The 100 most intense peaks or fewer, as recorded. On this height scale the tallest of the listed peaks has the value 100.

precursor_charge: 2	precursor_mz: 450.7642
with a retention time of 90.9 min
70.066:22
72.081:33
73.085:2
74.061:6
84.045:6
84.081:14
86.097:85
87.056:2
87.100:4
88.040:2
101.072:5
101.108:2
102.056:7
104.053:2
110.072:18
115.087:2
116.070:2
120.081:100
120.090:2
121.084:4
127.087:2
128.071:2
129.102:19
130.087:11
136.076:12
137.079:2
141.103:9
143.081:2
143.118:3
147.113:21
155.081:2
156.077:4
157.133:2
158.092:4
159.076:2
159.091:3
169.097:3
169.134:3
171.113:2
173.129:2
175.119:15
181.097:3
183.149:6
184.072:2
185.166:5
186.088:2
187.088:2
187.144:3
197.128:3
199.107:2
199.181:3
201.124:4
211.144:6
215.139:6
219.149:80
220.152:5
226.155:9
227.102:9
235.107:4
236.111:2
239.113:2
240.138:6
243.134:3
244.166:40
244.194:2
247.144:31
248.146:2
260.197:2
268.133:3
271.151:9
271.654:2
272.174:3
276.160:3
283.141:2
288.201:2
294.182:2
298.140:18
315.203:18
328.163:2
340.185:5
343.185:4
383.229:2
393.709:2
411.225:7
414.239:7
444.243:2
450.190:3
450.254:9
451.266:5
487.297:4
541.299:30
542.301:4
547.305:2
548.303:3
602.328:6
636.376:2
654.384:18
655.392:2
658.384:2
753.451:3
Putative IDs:
  FVLPEAPK - firm
Error: +2.4 ppm
Intensity explained: 74%
Bonds covered: 7 of 7
Taxon: Caenorhabditis elegans
Specificity: one end was not made by the enzyme
Peak annotations:
- 147.113: y1
- 244.166: y2
- 315.203: y3
- 444.243: y4
- 541.299: y5
- 271.151: y5²⁺
- 654.384: y6
- 753.451: y7
- 247.144: b2
- 129.102: y1-H2O
- 130.087: y1-NH3
- 226.155: y2-H2O
- 636.376: y6-H2O
- 219.149: a2
- 141.103: internal AP-CO
- 169.097: internal AP
- 183.149: internal LP-CO
- 199.107: internal PE-CO
- 211.144: internal LP
- 227.102: internal PE
- 298.140: internal PEA
- 340.185: internal LPE
- 411.225: internal LPEA
- 70.066: Imm-P
- 72.081: Imm-V
- 84.045: Imm-E-H2O
- 84.081: Imm-K-NH3
- 86.097: Imm-L/I
- 101.108: Imm-K
- 102.056: Imm-E
- 120.081: Imm-F
- 73.085: Imm-V 13C
- 87.100: Imm-L/I 13C
- 121.084: Imm-F 13C
- 220.152: a2 13C
- 248.146: b2 13C
- 271.654: y5²⁺ 13C
- 542.301: y5 13C
- 655.392: y6 13C

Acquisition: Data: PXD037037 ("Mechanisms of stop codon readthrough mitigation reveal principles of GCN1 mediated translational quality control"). Species listed for the study: Caenorhabditis elegans and Homo sapiens. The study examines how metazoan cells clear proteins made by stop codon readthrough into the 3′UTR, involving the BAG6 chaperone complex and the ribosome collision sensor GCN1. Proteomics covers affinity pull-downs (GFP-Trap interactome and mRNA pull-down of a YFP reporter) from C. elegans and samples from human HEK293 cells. Digestion: trypsin. For these measurements the instrument was Q Exactive HF and fragmentation was done by HCD.